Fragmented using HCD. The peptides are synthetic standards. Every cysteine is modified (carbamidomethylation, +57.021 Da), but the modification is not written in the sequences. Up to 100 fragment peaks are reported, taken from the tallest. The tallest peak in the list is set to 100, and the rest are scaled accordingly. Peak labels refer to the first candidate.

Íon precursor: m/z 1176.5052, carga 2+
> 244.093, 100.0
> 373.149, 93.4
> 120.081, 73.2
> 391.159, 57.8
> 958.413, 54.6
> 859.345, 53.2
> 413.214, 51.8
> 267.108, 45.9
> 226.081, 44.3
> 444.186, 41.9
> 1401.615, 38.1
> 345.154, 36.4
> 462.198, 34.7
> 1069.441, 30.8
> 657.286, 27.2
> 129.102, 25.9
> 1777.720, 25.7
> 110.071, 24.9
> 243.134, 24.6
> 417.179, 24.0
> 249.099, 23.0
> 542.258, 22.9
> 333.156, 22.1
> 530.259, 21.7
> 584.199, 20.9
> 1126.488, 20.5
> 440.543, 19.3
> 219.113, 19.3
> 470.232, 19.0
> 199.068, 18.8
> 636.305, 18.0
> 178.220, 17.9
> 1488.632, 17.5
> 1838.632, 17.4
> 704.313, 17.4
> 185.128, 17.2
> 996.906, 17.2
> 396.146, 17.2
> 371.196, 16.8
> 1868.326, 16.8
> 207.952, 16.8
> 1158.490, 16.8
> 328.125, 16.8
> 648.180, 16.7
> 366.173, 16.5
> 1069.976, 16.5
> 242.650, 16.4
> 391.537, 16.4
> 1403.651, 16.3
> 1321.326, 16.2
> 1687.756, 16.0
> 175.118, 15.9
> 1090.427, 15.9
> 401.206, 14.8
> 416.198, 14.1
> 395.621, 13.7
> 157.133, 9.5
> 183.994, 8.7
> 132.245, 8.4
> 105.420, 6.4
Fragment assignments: immonium H at 110.071 | immonium F at 120.081 | y1-H2O at 129.102 | int. AL-CO at 157.133 | int. AL at 185.128 | int. FA at 219.113 | b2-H2O at 226.081 | int. LE at 243.134 | b2 at 244.093 | int. EH-H2O at 249.099 | int. EH at 267.108 | int. NFA at 333.156 | b3-H2O at 373.149 | b3 at 391.159 | y3 at 413.214 | b4-H2O at 444.186 | b4 at 462.198 | y4 at 542.258 | y5 at 657.286 | b6 at 704.313 | y7 at 859.345 | y8 at 958.413 | y9-NH3 at 1069.441 | y12 at 1401.615 | y13 at 1488.632 | y15 at 1777.720
Peptide call: ENFALECSPAFQVSDDEHEK 0.99
Chemical formula: C100H146N26O38S; Calculated monoisotopic mass: 2351.0012 Da; Bond coverage: 12 of 19; Precursor neutral mass: 2350.996 Da